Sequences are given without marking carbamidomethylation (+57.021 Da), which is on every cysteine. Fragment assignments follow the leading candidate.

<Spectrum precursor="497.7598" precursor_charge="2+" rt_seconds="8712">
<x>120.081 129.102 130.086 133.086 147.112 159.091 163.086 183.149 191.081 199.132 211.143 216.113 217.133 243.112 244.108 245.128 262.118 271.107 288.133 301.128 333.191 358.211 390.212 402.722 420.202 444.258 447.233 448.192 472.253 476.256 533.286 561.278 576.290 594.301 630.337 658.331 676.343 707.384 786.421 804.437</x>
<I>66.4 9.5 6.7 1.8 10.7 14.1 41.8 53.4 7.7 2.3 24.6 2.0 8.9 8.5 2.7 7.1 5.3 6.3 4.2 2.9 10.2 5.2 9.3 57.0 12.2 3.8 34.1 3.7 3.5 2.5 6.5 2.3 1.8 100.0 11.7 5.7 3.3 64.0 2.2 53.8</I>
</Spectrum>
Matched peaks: 120.081 (immonium F), 129.102 (y(1)-H2O), 130.086 (y(1)-NH3), 147.112 (y(1)), 159.091 (immonium W), 163.086 (a(1)), 183.149 (PL-CO internal), 191.081 (b(1)), 211.143 (PL internal), 216.113 (GW-CO internal), 244.108 (GW internal), 262.118 (FGG internal), 288.133 (b(2)), 301.128 (GGW internal), 333.191 (y(2)), 358.211 (PLF internal), 390.212 (y(3)), 402.722 (y(7)²⁺), 447.233 (y(4)), 472.253 (PLFGG internal), 594.301 (y(5)), 658.331 (PLFGGW internal), 707.384 (y(6)), 804.437 (y(7))
Rank 1: [Carbamyl]-FPLFGGWK (confident)
Molecular formula: C51H67N11O10; Matched intensity: 88%; Bonds covered: 7 of 7; Protein: Dolichyl-diphosphooligosaccharide--protein glycosyltransferase subunit 1 (RPN1, P04843); Observed mass: 993.505 Da; Residues whose order the peaks leave open: none

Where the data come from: The origin of the sample is Homo sapiens. Experimental condition: run type: fraction series; strain: HEK293; material: cells; dose: 1 mg peptide; fraction: 04. The proteins underwent trypsin digestion. Note that fragmentation was by HCD.